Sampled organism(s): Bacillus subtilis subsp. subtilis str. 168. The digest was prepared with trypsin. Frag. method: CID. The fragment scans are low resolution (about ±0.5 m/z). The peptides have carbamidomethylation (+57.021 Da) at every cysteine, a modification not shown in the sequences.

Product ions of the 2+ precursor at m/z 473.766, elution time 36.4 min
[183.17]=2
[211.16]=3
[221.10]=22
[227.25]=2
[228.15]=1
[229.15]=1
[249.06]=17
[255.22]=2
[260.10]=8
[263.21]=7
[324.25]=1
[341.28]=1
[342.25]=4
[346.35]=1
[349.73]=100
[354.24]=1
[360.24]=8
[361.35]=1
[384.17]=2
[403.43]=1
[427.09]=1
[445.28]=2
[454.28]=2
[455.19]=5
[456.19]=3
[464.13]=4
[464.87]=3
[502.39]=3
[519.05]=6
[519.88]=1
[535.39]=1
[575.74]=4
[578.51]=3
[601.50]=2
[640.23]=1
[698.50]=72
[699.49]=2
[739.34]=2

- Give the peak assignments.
  502.39  y4
698.50  y6
349.73  y6^2
249.06  b2
221.10  a2
464.87  p-H2O^2
699.49  y6 isotope

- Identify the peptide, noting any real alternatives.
  1. TFPVVRDL (95%)